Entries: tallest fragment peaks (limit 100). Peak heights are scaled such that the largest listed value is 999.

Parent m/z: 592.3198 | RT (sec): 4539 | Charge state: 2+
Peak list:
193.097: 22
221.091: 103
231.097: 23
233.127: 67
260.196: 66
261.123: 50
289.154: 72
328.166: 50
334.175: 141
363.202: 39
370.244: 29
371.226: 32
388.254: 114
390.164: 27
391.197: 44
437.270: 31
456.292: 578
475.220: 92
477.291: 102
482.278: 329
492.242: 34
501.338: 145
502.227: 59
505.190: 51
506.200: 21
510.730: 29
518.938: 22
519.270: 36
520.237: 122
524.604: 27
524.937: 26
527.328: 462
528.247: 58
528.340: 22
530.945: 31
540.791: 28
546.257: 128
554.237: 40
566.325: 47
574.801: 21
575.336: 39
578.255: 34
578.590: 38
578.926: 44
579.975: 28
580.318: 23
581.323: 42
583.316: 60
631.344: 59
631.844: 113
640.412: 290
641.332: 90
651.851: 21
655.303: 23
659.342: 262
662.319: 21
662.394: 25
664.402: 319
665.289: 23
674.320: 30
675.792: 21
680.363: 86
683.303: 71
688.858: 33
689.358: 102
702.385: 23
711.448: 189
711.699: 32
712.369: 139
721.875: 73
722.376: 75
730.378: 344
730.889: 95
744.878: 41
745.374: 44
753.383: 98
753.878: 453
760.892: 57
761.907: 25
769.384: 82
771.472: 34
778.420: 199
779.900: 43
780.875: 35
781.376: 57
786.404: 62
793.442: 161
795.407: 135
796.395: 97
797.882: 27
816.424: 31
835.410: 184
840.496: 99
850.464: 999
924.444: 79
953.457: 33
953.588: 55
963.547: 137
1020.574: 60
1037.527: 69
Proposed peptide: YGIGEYLQLK
Estimated probability: 99%
PTMs: none | Chemical formula: C56H86N12O16 | Calculated mass: 1182.6285 Da | Backbone bonds with an ion: 9 of 9 | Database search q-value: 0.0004 | Order taken from the database: none
Ions assigned: a2 = 193.097, b2 = 221.091, y2 = 260.196, b3 = 334.175, a4 = 363.202, y3-H2O = 370.244, y3-NH3 = 371.226, y3 = 388.254, b4 = 391.197, y8^2+ = 482.278, a5 = 492.242, y4 = 501.338, b5-H2O = 502.227, b5 = 520.237, precursor-H2O^2+ = 583.316, a6 = 655.303, y5 = 664.402, b6-H2O = 665.289, b6 = 683.303, y6 = 793.442, y7 = 850.464, b8 = 924.444, y8 = 963.547, y9 = 1020.574, b9 = 1037.527

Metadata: The protease used was trypsin. Mass spectrometer LTQ Orbitrap Velos, fragmentation CID.